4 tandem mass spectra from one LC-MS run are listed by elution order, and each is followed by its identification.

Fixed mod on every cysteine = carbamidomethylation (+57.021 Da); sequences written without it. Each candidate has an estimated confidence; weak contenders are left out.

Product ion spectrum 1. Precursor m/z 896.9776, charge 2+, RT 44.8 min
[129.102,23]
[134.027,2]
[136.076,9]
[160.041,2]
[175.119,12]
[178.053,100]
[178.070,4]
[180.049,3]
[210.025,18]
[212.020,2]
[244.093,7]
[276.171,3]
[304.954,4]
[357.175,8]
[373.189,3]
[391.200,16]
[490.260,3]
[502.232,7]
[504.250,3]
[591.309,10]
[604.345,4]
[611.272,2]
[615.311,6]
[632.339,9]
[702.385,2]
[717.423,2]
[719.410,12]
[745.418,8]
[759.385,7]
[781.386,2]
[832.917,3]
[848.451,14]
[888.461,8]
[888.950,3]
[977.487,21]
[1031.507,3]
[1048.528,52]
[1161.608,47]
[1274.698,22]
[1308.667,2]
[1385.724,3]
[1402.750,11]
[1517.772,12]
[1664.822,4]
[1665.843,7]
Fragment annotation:
| m/z | ion |
|---|---|
| 175.119 | y1 +R |
| 490.260 | y4 +VSE |
| 591.309 | y5 +T |
| 719.410 | y6 +K |
| 848.451 | y7 +E |
| 977.487 | y8 +E |
| 1048.528 | y9 +A |
| 1161.608 | y10 +L |
| 1274.698 | y11 +L |
| 1517.772 | y13 +DQ |
| 759.385 | y13++ |
| 1664.822 | y14 +F |
| 832.917 | y14++ |
| 276.171 | b2 +KF |
| 391.200 | b3 +D |
| 632.339 | b5 +QL |
| 745.418 | b6 +L |
| 1402.750 | b12 |
| 702.385 | y6-NH3 |
| 1031.507 | y9-NH3 |
| 373.189 | b3-H2O |
| 502.232 | b4-NH3 |
| 615.311 | b5-NH3 |
| 1385.724 | b12-NH3 |
| 604.345 | a5 |
| 717.423 | a6 |
| 888.461 | precursor-NH3++ |
| 244.093 | internal DQ |
| 357.175 | internal DQL |
Peptide: KFDQLLAEEKTVSER
Certainty: 99%
Other contenders: none found
Modifications: none
Bond coverage: 13 of 14
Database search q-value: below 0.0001
Source protein: Myosin motor domain-containing protein (DPMN_026642, A0A9D4RDQ0)
Species: Dreissena polymorpha
Stretches of unproven order: S13-E14

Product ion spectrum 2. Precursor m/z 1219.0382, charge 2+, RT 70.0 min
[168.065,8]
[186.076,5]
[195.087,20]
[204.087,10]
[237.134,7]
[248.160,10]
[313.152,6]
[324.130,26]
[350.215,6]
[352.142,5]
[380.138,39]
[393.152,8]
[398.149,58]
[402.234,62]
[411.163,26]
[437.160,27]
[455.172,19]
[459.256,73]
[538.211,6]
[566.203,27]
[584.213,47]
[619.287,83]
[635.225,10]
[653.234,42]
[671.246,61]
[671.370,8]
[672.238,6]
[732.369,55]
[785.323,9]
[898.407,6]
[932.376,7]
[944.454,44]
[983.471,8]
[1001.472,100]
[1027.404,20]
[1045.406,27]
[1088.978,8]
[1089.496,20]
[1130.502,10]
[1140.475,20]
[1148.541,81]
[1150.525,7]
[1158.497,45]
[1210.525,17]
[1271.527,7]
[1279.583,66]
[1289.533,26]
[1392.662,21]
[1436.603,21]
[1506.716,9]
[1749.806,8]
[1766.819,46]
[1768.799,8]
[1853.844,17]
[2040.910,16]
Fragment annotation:
| m/z | ion |
|---|---|
| 248.160 | y2 +TK |
| 402.234 | y4 +PG |
| 459.256 | y5 +G |
| 619.287 | y6 +C |
| 732.369 | y7 +I |
| 944.454 | y9 +PD |
| 1001.472 | y10 +G |
| 1148.541 | y11 +F |
| 1279.583 | y12 +M |
| 1392.662 | y13 +I |
| 1506.716 | y14 +N |
| 1766.819 | y16 +PY |
| 1853.844 | y17 +S |
| 1088.978 | y20++ +HGE |
| 398.149 | b3 +EMH |
| 455.172 | b4 +G |
| 584.213 | b5 +E |
| 671.246 | b6 +S |
| 1045.406 | b9 +PYN |
| 1158.497 | b10 +I |
| 1289.533 | b11 +M |
| 1436.603 | b12 +F |
| 983.471 | y10-H2O |
| 1749.806 | y16-NH3 |
| 380.138 | b3-H2O |
| 437.160 | b4-H2O |
| 566.203 | b5-H2O |
| 653.234 | b6-H2O |
| 1027.404 | b9-H2O |
| 1140.475 | b10-H2O |
| 1271.527 | b11-H2O |
| 1210.525 | precursor-NH3++ |
| 195.087 | internal HG |
| 313.152 | internal GPGT |
| 324.130 | internal HGE |
| 411.163 | internal HGES |
Peptide: EMHGESPYNIMFGPDICGPGTK
Certainty: 99%
Other contenders: none found
Modifications: only the fixed ones
Bond coverage: 16 of 21
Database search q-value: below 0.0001
Source protein: Calreticulin (DPMN_030533, A0A9D4RI67)
Species: Dreissena polymorpha
Stretches of unproven order: E1-M2, P7-Y8, P14-D15, P19-G20, T21-K22

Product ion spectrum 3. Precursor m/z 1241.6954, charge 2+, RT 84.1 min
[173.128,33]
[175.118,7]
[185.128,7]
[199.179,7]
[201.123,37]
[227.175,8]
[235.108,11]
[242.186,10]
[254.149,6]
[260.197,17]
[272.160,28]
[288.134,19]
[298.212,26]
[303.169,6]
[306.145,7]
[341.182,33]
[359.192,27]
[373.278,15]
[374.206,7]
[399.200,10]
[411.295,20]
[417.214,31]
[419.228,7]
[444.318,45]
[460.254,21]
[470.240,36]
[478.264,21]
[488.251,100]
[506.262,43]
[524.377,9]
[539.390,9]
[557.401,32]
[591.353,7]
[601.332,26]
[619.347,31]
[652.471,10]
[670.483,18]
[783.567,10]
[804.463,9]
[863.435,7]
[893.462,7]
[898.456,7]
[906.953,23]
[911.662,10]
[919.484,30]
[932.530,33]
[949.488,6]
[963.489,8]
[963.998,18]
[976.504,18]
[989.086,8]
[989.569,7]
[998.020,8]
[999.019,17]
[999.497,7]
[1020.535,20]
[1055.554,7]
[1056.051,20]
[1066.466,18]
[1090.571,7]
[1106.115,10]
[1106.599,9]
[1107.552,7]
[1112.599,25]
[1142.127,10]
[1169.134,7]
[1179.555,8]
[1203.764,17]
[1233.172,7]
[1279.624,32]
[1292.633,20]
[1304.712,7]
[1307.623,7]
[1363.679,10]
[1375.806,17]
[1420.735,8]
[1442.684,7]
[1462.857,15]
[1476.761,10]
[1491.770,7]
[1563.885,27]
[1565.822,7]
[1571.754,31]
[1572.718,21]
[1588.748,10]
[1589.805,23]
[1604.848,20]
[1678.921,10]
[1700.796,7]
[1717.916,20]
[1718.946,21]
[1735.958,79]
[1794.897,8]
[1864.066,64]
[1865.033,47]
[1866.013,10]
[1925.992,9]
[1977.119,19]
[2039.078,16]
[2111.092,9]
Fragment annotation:
| m/z | ion |
|---|---|
| 260.197 | y2 +IK |
| 373.278 | y3 +L |
| 444.318 | y4 +A |
| 557.401 | y5 +L |
| 670.483 | y6 +L |
| 783.567 | y7 +L |
| 911.662 | y8 +K |
| 1203.764 | y10 +YE |
| 1375.806 | y12 +GD |
| 1462.857 | y13 +S |
| 1563.885 | y14 +T |
| 1678.921 | y15 +D |
| 1735.958 | y16 +G |
| 1864.066 | y17 +K |
| 932.530 | y17++ |
| 1977.119 | y18 +I |
| 989.086 | y18++ |
| 1106.115 | y20++ +SF |
| 201.123 | b2 +SL |
| 272.160 | b3 +A |
| 359.192 | b4 +S |
| 506.262 | b5 +F |
| 619.347 | b6 +I |
| 804.463 | b8 +KG |
| 919.484 | b9 +D |
| 1020.535 | b10 +T |
| 1107.552 | b11 +S |
| 1279.624 | b13 +GD |
| 1442.684 | b14 +Y |
| 906.953 | b17++ +EKL |
| 1925.992 | b18 +L |
| 963.489 | b18++ |
| 2039.078 | b19 +L |
| 1055.554 | b20++ +A |
| 242.186 | y2-H2O |
| 1717.916 | y16-H2O |
| 1718.946 | y16-NH3 |
| 254.149 | b3-H2O |
| 341.182 | b4-H2O |
| 488.251 | b5-H2O |
| 601.332 | b6-H2O |
| 1794.897 | b17-H2O |
| 898.456 | b17-NH3++ |
| 173.128 | a2 |
| 478.264 | a5 |
| 591.353 | a6 |
| 1233.172 | precursor-NH3++ |
| 185.128 | internal LA |
| 199.179 | internal LL-CO |
| 227.175 | internal LL |
| 235.108 | internal SF |
| 288.134 | internal ASF-H2O |
| 298.212 | internal LLA |
| 306.145 | internal ASF |
| 411.295 | internal LLLA |
| 419.228 | internal LASF |
| 963.998 | b18++ M+1 |
Peptide: SLASFIKGDTSGDYEKLLLALIK
Certainty: 99%
Other contenders: none found
Modifications: none
Bond coverage: 19 of 22
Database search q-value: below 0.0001
Source protein: Annexin (DPMN_098065, A0A9D4R6A9)
Species: Dreissena polymorpha
Stretches of unproven order: S1-L2, G12-D13, I22-K23

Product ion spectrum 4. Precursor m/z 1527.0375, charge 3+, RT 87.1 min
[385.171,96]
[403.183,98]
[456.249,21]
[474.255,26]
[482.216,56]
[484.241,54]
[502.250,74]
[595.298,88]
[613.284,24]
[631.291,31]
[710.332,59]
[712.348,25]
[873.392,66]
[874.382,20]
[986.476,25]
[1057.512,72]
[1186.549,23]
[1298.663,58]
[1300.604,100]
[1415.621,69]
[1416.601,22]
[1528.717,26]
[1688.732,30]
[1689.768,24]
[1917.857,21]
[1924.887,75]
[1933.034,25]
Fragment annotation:
| m/z | ion |
|---|---|
| 482.216 | y3 +CFR |
| 595.298 | y4 +I |
| 710.332 | y5 +D |
| 873.392 | y6 +Y |
| 986.476 | y7 +L |
| 1057.512 | y8 +A |
| 1186.549 | y9 +E |
| 1300.604 | y10 +N |
| 1415.621 | y11 +D |
| 1528.717 | y12 +I |
| 1688.732 | y13 +C |
Peptide: VSDSVVEPYNATLSVHQLVENTDETYCIDNEALYDICFR
Certainty: 90%
Other contenders: none found
Modifications: only the fixed ones
Bond coverage: 11 of 38
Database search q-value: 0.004
Source protein: Tubulin beta chain (DPMN_043567, A0A9D4HZR8)
Species: Dreissena polymorpha
Stretches of unproven order: V1-Y26, C37-R39

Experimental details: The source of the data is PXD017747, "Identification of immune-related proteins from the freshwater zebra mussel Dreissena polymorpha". Organism(s): Dreissena polymorpha. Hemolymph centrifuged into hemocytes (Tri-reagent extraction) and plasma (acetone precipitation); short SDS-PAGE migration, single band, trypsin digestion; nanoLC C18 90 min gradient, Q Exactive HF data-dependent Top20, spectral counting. Proteins were proteolysed with trypsin. What were the spectra measured on? Q Exactive HF.